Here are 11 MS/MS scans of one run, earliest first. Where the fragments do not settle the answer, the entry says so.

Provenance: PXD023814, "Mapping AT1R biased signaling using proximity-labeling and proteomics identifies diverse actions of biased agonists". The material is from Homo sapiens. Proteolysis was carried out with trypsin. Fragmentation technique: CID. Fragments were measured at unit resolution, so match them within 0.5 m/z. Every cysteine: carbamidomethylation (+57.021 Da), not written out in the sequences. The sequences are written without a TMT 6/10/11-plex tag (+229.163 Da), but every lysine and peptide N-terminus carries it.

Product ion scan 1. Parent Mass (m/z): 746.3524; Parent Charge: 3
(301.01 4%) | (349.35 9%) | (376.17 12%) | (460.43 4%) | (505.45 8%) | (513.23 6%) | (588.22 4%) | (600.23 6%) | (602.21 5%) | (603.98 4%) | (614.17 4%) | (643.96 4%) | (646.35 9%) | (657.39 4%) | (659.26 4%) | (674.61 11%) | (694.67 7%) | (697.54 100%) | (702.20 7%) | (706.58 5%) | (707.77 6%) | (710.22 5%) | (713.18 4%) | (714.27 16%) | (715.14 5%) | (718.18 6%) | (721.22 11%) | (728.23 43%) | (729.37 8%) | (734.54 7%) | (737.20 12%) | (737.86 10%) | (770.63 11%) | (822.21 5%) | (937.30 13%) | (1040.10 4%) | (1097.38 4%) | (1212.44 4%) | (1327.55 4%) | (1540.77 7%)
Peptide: STSSETDCN[Deamidated]DNVPSHK [95%]
Protein: GRB2-associated-binding protein 1 (GAB1, Q13480)
Peak annotations:
697.54	y4
937.30	b7
376.17	y1
721.22	b5 or b11++
770.63	b12++
349.35	y4++
600.23	y3
513.23	y2
822.21	b6
1212.44	b9
1327.55	b10
1097.38	b8

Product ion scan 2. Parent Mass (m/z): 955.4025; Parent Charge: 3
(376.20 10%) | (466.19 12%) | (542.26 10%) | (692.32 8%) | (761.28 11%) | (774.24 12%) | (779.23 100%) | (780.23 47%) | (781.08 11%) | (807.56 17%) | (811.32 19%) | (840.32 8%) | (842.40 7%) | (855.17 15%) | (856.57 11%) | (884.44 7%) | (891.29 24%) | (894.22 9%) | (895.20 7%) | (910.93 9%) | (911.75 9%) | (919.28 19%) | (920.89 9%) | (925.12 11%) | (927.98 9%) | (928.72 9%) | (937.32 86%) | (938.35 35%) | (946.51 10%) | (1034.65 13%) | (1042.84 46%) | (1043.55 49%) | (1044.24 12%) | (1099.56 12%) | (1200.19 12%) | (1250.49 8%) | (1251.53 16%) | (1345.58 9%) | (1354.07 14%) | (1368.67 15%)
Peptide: NTVCQCEEGTFREEDSPEMCR as its M+1 isotope [65%]; or N[Deamidated]TVCQCEEGTFREEDSPEMCR [10%]; or something else [25%]
Peak annotations (first sequence):
779.23	y6
780.23	y6 iso1
1042.84	b15++
807.56	y13++
1251.53	y20-H2O++
774.24	y18+++
466.19	y3
761.28	y6-H2O
856.57	b12++
894.22	y7
920.89	b13++
692.32	y5
1250.49	b8

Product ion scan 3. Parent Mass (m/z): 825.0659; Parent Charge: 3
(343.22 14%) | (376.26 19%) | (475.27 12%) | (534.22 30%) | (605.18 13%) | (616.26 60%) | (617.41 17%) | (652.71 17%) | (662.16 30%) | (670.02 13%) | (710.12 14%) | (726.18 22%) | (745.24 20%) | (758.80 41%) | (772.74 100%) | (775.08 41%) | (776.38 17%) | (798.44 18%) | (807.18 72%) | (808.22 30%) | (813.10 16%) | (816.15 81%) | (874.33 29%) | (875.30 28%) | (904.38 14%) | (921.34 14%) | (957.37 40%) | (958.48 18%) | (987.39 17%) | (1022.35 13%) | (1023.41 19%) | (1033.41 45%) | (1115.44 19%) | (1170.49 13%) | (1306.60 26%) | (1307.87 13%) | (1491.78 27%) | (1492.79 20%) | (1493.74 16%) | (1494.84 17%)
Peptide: DAANNNQPDPALTSGDETSLGR as its M+1 isotope [85%]; or something else [15%]
Protein: Cadherin EGF LAG seven-pass G-type receptor 3 (CELSR3, Q9NYQ7)
Peak annotations:
758.80	y15++
957.37	b7
662.16	y6
726.18	b12++
958.48	b7 iso1
776.38	b13++
652.71	y13++
904.38	y9-NH3
710.12	y14++
921.34	y9
1022.35	y10

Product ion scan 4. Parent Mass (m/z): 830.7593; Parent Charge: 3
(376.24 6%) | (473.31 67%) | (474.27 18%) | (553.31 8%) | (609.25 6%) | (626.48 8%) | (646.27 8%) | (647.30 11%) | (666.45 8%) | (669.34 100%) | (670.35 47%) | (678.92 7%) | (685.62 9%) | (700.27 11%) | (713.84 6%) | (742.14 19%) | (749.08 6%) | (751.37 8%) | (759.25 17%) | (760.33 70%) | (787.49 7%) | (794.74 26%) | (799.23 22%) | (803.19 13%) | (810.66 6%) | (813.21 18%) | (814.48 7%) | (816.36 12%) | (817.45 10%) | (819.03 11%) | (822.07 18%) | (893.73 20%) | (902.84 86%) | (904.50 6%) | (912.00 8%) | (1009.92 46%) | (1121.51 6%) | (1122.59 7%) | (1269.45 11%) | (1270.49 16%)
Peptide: TMVNSENTYSSGSSFPVPK [90%]
Protein: Desmoglein-2 (DSG2, Q14126)
Peak annotations:
669.34	y4
473.31	y2
670.35	y4 iso1
1009.92	b17++
794.74	b13++
474.27	y2 iso1
816.36	y5
647.30	a4
1269.45	b9
626.48	b9-H2O++
678.92	b10++
376.24	y1

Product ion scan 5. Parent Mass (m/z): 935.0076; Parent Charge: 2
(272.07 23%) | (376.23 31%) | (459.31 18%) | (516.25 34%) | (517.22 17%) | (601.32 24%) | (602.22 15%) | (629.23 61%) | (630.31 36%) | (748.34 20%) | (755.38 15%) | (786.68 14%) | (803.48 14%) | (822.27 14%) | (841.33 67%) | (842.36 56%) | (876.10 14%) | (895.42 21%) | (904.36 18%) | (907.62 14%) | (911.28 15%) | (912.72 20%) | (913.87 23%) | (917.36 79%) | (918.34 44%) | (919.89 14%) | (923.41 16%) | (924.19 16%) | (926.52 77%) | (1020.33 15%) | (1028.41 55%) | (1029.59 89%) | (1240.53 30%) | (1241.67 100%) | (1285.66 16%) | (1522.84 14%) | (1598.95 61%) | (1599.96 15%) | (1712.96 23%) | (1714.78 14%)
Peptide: TQGLPDSWGIIAEPR [70%]; or something else [30%]
Peak annotations:
841.33	b6
629.23	b4
1028.41	y9
516.25	b3
1240.53	y11
601.32	a4
272.07	y2
459.31	b2
923.41	y8-H2O
911.28	b7-NH3
755.38	y7

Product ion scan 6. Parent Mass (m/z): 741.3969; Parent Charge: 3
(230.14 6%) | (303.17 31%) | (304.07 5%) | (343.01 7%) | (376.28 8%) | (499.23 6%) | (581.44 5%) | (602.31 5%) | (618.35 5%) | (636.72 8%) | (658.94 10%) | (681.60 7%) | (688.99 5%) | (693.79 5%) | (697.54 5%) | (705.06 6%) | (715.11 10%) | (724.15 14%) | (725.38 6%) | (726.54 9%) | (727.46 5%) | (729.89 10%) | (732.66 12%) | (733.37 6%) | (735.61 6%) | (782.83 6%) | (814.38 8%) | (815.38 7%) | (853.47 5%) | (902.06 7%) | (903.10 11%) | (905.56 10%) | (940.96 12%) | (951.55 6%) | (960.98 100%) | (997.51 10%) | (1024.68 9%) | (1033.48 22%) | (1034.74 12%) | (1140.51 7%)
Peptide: LASTLVHLGEYQAAVDGAR with a sodium ion in place of a proton (+21.982 Da) (unlocalised) [90%]
Protein: Clathrin heavy chain 1 (CLTC, Q00610)
Peak annotations:
960.98	b16++
303.17	y3
940.96	y18++
903.10	b15++
715.11	b5
658.94	y7
1024.68	b18++
814.38	b6
343.01	b1
499.23	y5-H2O
602.31	b4
853.47	b14++

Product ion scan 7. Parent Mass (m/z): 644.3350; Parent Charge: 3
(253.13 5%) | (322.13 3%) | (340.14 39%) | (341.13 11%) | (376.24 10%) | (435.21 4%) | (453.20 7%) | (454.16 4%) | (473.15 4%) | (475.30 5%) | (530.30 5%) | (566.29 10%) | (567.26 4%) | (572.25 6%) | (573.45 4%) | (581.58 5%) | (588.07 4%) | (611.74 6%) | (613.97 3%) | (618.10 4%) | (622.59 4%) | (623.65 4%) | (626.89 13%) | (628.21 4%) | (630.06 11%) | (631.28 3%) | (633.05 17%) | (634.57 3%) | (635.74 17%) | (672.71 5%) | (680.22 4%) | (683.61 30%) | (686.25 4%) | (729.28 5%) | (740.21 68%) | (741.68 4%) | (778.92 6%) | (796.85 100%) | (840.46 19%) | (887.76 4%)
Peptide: ASALNSGDCFLLLSPH [90%]
Protein: Supervillin (SVIL, O95425)
Peak annotations:
796.85	b13++
740.21	b12++
340.14	y3
683.61	b11++
626.89	b10++
566.29	y5
453.20	y4
572.25	b4
253.13	y2
435.21	y4-H2O
680.22	y12++
567.26	y5 iso1
322.13	y3-H2O

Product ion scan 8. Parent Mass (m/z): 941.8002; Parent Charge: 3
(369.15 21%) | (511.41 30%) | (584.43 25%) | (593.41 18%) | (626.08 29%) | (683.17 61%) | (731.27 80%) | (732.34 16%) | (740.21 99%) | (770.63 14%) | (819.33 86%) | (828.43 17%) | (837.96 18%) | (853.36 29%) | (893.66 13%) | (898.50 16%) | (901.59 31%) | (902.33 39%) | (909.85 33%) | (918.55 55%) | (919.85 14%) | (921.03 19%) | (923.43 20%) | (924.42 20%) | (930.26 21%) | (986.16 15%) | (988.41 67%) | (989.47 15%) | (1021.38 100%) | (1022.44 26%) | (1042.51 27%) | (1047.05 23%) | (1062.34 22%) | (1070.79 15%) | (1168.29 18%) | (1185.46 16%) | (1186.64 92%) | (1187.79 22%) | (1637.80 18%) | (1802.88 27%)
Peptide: PLGSFPCPTPQEDFPALGGPCPPR [99%]
Protein: E3 ubiquitin-protein ligase ZNF598 (ZNF598, Q86UK7)
Peak annotations:
1021.38	y10
740.21	y7
1186.64	b9
819.33	y15++
731.27	b5
988.41	b7
683.17	y6
918.55	y17++
902.33	b14++
511.41	y10++
853.36	y8
626.08	y5
1042.51	b17++
1802.88	b14
1022.44	y10 iso1
584.43	b4
1047.05	y19++
1187.79	b9 iso1
369.15	y3
1637.80	y15 or b13-H2O
828.43	b6 or b13++
732.34	b5 iso1
1070.79	b18++
986.16	b16++
989.47	b7 iso1
770.63	y14++ or b12++

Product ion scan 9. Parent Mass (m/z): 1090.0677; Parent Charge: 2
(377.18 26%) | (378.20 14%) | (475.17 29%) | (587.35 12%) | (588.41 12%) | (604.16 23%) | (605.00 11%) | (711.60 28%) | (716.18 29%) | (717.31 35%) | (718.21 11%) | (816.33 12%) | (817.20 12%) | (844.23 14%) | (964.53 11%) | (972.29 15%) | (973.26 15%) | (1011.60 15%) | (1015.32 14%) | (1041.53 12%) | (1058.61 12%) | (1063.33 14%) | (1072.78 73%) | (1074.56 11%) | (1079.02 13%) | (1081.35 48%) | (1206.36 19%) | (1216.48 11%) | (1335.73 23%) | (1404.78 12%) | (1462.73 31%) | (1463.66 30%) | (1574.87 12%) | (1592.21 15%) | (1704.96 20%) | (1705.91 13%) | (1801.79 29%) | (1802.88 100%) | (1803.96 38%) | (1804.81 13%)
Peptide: FPIEQQ[Deamidated]DGAFVLEGWGR [65%]; or FPIEQQDGAFVLEGWGR as its M+1 isotope [20%]
Either deamidation, or the instrument picked a heavier isotope.
Protein: Non-receptor tyrosine-protein kinase TYK2 (TYK2, P29597)
Peak annotations (first sequence):
1802.88	y16
1081.35	precursor-H2O++
1803.96	y16 iso1
717.31	y6
1462.73	b11
1463.66	y13
716.18	b4
475.17	y4
377.18	b1
1335.73	y12
604.16	y5
1704.96	b13
1206.36	y11
973.26	b6
844.23	b5
587.35	b3
816.33	y7
1216.48	b9
605.00	y5 iso1
718.21	y6 iso1
1074.56	y10-NH3

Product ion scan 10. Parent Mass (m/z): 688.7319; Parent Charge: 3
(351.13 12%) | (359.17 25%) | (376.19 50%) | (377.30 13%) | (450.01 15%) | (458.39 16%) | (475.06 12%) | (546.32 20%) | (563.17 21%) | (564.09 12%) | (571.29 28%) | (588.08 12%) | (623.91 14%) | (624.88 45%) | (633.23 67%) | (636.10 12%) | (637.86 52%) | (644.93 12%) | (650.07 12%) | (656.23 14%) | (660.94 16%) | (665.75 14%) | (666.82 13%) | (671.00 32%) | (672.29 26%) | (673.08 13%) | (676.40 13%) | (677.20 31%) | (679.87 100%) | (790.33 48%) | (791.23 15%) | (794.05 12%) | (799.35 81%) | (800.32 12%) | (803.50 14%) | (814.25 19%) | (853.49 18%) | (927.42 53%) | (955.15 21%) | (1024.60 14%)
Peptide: EVIIDQLPDLMGLK + a sodium ion in place of a proton (+21.982 Da) (site open) [90%]
Protein: Low-density lipoprotein receptor-related protein 6 (LRP6, O75581)
Peak annotations:
799.35	b5
633.23	y9++
927.42	y6 or b6
637.86	b9++
376.19	y1
790.33	y5
677.20	y4
571.29	b3
359.17	b1
546.32	y3
853.49	y13++
791.23	y5 iso1
1024.60	y7
377.30	y1 iso1
800.32	b5 iso1

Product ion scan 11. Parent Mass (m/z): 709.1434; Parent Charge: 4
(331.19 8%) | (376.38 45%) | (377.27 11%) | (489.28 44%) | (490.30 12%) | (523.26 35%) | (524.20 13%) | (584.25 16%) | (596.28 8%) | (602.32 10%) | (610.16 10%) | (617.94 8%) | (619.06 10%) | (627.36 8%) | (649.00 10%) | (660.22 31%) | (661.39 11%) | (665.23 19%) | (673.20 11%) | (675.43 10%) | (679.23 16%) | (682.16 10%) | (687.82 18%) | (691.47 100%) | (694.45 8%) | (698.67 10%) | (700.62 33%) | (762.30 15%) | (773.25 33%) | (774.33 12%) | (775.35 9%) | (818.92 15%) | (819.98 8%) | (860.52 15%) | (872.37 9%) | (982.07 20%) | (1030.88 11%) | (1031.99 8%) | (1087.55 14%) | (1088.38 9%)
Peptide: VELSDVQNPAISITENVLHFK plus a sodium ion in place of a proton (+21.982 Da), site not determined [40%]; or something else [60%]
Peak annotations:
376.38	y1
523.26	y2
773.25	y4 or b5
660.22	y3
687.82	y16+++
860.52	y13++
1087.55	b18++
524.20	y2 iso1
377.27	y1 iso1
661.39	y3 iso1
1030.88	b17++ or y16++
698.67	b11++
872.37	y5 or b6